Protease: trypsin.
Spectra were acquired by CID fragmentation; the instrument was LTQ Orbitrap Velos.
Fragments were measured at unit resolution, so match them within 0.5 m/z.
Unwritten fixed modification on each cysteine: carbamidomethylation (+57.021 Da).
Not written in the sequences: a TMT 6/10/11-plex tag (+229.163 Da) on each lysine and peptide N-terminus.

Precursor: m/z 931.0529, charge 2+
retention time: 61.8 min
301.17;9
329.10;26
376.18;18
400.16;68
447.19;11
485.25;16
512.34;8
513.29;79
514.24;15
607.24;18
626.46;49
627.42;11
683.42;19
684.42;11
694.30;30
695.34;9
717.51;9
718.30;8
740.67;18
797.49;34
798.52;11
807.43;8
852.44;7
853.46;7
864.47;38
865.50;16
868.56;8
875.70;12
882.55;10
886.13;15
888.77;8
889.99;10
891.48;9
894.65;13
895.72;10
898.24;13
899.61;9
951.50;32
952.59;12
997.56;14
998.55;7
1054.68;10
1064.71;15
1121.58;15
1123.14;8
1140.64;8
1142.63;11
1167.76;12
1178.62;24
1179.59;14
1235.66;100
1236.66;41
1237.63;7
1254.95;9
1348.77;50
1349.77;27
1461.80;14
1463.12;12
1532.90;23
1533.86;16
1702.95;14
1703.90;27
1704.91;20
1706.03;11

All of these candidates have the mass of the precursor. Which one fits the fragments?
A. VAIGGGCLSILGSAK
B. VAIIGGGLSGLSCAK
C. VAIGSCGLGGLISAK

B (VAIIGGGLSGLSCAK). Matching the b and y ions to the spectrum gives 10 for A, 25 for B and 8 for C.

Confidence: 99%
Peak assignments: 376.18 y1 | 447.19 y2 | 607.24 y3 | 694.30 y4 | 807.43 y5 | 864.47 y6 | 951.50 y7 | 1064.71 y8 | 1121.58 y9 | 1178.62 y10 | 1235.66 y11 | 1348.77 y12 | 1461.80 y13 | 1532.90 y14 | 329.10 b1 | 400.16 b2 | 513.29 b3 | 626.46 b4 | 683.42 b5 | 797.49 b7 | 997.56 b9 | 1054.68 b10 | 1167.76 b11 | 301.17 a1 | 485.25 a3 | 882.55 a8 | 514.24 b3 M+1 | 627.42 b4 M+1 | 684.42 b5 M+1 | 695.34 y4 M+1 | 798.52 b7 M+1 | 865.50 y6 M+1 | 952.59 y7 M+1 | 998.55 b9 M+1 | 1179.59 y10 M+1 | 1236.66 y11 M+1 | 1349.77 y12 M+1 | 1533.86 y14 M+1